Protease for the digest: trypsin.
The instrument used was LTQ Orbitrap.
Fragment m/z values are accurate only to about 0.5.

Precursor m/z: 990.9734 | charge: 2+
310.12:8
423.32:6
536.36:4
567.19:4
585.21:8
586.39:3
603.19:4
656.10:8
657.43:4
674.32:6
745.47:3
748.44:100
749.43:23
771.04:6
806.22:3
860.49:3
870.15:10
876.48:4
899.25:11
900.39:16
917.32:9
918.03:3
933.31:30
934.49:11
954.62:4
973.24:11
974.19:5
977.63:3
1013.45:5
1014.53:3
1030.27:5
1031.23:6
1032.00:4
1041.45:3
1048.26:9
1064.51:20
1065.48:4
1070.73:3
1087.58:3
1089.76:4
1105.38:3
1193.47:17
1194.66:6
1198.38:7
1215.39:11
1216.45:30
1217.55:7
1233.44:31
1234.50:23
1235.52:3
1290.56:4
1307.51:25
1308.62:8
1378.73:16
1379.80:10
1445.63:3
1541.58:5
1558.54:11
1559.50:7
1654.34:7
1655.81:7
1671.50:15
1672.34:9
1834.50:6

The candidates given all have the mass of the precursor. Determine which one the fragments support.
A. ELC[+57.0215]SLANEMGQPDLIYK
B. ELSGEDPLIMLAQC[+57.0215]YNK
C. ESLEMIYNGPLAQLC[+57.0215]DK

A, that is, ELC[+57.0215]SLANEMGQPDLIYK. Matched b and y ions stand at 21 for A, 4 for B and 2 for C.

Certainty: 99%
Ions assigned: y6+ at 748.44, b11+ at 1233.44, y8+ at 933.31, b11-NH3+ at 1216.45, y11+ at 1307.51, y6+ 13C at 749.43, b11+ 13C at 1234.50, y9+ at 1064.51, y10+ at 1193.47, y12+ at 1378.73, b8-NH3+ at 900.39, b15+ at 1671.50, b11-H2O+ at 1215.39, b8-H2O+ at 899.25, b14+ at 1558.54, y8+ 13C at 934.49, y15++ at 870.15, y12+ 13C at 1379.80, b9+ at 1048.26, b8+ at 917.32, b15+ 13C at 1672.34, y2+ at 310.12, b6-H2O+ at 656.10, y11+ 13C at 1308.62, b5-H2O+ at 585.21, b11-NH3+ 13C at 1217.55, b14+ 13C at 1559.50, b9-NH3+ at 1031.23, b6+ at 674.32, y10+ 13C at 1194.66, y3+ at 423.32, b7-NH3+ at 771.04, b14-NH3+ at 1541.58, b9-H2O+ at 1030.27, y9+ 13C at 1065.48, y4+ at 536.36, y7+ at 876.48, b5+ at 603.19, y11-NH3+ at 1290.56, b13+ at 1445.63, b10+ at 1105.38, b5-H2O+ 13C at 586.39